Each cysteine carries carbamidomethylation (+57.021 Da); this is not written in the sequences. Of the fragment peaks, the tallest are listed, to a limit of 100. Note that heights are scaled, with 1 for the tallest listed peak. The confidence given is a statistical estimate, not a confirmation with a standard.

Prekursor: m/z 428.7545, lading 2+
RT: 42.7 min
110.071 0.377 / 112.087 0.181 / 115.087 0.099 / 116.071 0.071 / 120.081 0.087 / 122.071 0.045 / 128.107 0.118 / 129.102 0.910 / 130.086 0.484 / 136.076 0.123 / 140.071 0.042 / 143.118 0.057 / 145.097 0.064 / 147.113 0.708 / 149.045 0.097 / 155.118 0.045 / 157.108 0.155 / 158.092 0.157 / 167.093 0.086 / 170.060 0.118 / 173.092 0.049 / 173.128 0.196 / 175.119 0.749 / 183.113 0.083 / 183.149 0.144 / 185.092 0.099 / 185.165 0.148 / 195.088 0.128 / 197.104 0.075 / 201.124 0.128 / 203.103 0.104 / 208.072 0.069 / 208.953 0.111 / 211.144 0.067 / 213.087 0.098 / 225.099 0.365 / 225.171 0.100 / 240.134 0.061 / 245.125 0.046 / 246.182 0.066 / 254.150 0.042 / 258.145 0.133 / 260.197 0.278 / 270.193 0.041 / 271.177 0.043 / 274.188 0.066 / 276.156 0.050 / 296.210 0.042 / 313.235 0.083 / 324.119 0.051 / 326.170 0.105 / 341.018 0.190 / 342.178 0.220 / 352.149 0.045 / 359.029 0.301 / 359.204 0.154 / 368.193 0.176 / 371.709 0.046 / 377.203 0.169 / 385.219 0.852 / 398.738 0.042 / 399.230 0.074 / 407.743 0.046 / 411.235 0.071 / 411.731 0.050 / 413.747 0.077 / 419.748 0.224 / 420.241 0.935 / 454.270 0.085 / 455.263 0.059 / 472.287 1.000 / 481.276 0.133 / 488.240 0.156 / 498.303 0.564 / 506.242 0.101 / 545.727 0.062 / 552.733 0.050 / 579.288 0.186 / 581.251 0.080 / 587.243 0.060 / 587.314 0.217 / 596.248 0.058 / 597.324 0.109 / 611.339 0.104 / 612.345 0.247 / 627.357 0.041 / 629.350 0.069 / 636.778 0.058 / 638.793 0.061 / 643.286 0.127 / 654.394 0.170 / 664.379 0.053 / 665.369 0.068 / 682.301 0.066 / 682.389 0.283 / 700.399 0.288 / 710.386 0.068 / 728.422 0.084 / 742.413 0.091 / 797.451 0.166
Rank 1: RLDLPSR [0.99]
PTMs: none
Bond coverage: 5 of 6
Source protein: Selenocysteine-specific elongation factor (selB, A0A857DKB7)
Species: Dehalobacter restrictus
Observed mass: 855.494 Da
Residues whose order the peaks leave open: P5-S6
Ions assigned:
175.119: y1 +R
359.204: y3 +PS
472.287: y4 +L
587.314: y5 +D
700.399: y6 +L
270.193: b2 +RL
385.219: b3 +D
498.303: b4 +L
682.389: b6 +PS
157.108: y1-H2O
158.092: y1-NH3
245.125: y2-NH3
342.178: y3-NH3
455.263: y4-NH3
368.193: b3-NH3
481.276: b4-NH3
664.379: b6-H2O
654.394: a6
419.748: precursor-H2O++
420.241: precursor-NH3++
326.170: int(DLP)
112.087: imm. R-NH3

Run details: In terms of species, the sample is from Dehalobacter restrictus. Digestion enzyme: trypsin. Instrument: Orbitrap Exploris 480, HCD.